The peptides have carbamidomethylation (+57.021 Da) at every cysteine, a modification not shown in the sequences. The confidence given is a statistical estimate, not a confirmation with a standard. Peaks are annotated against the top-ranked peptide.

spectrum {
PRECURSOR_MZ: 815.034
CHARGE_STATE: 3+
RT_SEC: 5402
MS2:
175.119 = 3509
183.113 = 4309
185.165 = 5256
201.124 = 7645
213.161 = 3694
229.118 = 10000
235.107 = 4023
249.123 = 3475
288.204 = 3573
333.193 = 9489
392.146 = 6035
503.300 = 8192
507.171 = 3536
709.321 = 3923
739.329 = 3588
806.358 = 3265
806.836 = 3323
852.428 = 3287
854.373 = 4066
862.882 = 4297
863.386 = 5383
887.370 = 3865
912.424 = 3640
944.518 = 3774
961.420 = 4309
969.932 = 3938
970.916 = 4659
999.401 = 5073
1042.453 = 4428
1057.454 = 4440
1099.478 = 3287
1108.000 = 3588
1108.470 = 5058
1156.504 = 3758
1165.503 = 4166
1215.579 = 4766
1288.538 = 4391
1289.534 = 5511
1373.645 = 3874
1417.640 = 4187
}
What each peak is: [(229.118, "b2"), (333.193, "y2"), (503.300, "y4"), (201.124, "a2"), (392.146, "internal DFE"), (863.386, "y15^2 iso1"), (185.165, "internal VI-CO"), (999.401, "b18^2"), (970.916, "b17^2"), (961.420, "y17-NH3^2"), (862.882, "y15^2"), (1165.503, "y20^2"), (854.373, "y15-NH3^2"), (235.107, "internal SF"), (969.932, "y17^2"), (1373.645, "y12"), (1156.504, "y20-H2O^2"), (213.161, "internal VI"), (912.424, "y16^2"), (1108.000, "y19^2"), (507.171, "internal DFED"), (852.428, "y7"), (1099.478, "y19-NH3^2"), (806.358, "y14^2")]
Potential peptides:
  IDFEDVIAEPEGTHSFDGIWK with a potassium ion in place of a proton (+37.956 Da) (unlocalised) [90%]
Organism: Homo sapiens

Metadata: Material from Homo sapiens was analysed. Conditions of this sample: material: anti-Flag immunoprecipitate from whole-cell lysate; extract: Flag affinity pull-down, SDS-PAGE gel bands. For digestion, trypsin was used. Note that the data were acquired on Q Exactive HF with HCD fragmentation.